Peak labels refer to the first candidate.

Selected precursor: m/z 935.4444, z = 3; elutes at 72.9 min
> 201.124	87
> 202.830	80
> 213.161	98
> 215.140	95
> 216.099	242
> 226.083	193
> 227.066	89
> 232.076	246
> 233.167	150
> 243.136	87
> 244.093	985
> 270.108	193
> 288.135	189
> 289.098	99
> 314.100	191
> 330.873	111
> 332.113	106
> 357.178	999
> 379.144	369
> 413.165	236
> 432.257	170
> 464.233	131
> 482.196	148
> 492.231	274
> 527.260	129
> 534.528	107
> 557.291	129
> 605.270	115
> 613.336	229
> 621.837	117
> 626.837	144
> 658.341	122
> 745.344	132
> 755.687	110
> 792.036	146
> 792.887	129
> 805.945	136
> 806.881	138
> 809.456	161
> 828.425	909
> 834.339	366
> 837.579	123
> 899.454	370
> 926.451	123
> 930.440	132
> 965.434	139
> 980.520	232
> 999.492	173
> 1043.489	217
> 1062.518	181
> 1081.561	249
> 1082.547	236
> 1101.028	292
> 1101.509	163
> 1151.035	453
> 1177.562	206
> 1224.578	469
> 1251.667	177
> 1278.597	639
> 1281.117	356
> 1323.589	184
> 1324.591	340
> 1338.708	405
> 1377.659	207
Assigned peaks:
613.336 → y5
809.456 → y7 +PV
980.520 → y9 +GN
1081.561 → y10 +T
1251.667 → y12 +AV
1338.708 → y13 +S
999.492 → y18^2
1151.035 → y21^2 +TDS
1224.578 → y22^2 +F
1281.117 → y23^2 +L
244.093 → b2 +NE
357.178 → b3 +L
926.451 → y17-NH3^2
226.083 → b2-H2O
227.066 → b2-NH3
216.099 → a2
Top candidate: NELFTDSEC[Carbamidomethyl]QEISAVTGNPVHESLK (confidence 0.90)
Error: +5.1 ppm; Matched intensity: 37%; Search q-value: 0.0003; Species: Mus musculus; Order not shown by the fragments: N1-E2, T5-S7, E8-I12, A14-V15, G17-N18, P19-V20, H21-K25
Further peaks fit a co-eluting peptide: AC[Carbamidomethyl]FLVTDYAPSPDGSIR (2+), giving b2 232.076, b3 379.144, y4 432.257, b4 492.231, y8 828.425, y10 1062.518, y12 1278.597

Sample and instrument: Organism(s): Mus musculus. Experimental condition: material: brain tryptic digest; dose: 100 ng peptide injected. Protease: trypsin. Mass spectrometer: Q Exactive. Fragmentation method: HCD.